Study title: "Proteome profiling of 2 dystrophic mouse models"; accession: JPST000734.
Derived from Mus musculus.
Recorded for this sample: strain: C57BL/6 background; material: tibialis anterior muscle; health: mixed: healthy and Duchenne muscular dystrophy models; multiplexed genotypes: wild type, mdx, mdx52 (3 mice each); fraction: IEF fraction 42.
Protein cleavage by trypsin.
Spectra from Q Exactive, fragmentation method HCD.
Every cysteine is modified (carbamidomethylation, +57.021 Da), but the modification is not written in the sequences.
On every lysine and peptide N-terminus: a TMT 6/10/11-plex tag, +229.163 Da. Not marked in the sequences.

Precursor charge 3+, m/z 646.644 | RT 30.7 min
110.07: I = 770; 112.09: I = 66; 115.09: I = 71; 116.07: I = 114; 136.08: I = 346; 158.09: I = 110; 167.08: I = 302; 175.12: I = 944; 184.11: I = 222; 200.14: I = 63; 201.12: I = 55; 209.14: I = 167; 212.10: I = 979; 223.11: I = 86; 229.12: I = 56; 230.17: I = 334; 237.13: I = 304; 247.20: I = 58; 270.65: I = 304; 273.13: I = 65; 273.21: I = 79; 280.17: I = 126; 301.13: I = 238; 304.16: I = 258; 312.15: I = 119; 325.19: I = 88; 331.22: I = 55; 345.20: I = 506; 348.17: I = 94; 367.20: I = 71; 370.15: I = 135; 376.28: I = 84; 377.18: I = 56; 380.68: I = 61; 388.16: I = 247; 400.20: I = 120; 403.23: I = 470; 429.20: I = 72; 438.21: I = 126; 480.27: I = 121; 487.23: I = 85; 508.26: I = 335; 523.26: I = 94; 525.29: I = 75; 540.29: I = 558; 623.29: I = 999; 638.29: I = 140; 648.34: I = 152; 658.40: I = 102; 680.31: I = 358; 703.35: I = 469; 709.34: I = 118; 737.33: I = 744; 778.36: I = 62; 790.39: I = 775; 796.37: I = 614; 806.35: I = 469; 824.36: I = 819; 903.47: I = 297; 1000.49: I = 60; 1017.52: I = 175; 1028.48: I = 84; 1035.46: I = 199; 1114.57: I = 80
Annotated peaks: 623.29 (b_3), 212.10 (internal-PN), 175.12 (y_1), 824.36 (b_6), 790.39 (y_6), 110.07 (Imm-H), 737.33 (b_5), 796.37 (a_6), 540.29 (y_4), 345.20 (b_1), 403.23 (y_3), 703.35 (y_5), 806.35 (b_6-H2O), 680.31 (b_4), 136.08 (Imm-Y), 508.26 (b_2), 230.17 (cleaved tag), 237.13 (internal-HV), 270.65 (y_4^2), 903.47 (y_7), 304.16 (y_2), 388.16 (internal-SYH), 301.13 (internal-YH), 184.11 (internal-PN-CO), 1035.46 (b_8), 1017.52 (y_8), 209.14 (internal-HV-CO), 370.15 (internal-SYH-H2O), 480.27 (a_2), 400.20 (internal-YHV), 709.34 (a_5), 158.09 (y_1-NH3), 523.26 (y_4-NH3), 325.19 (internal-PNL), 487.23 (internal-SYHV), 1114.57 (y_9), 112.09 (Imm-R-NH3), 273.13 (internal-YH-CO), 1000.49 (y_8-NH3), 229.12 (internal-VE), 201.12 (internal-LS)
Possible identities:
  DYDGGSPNLSYHVER (99%)
Elemental formula: C81[13C]4H125N22[15N]O29 | Theoretical neutral mass: 1936.9118 Da | Bond coverage: 14 of 14 | Measured neutral mass: 1936.910 Da | Order not fixed by the main ion series: none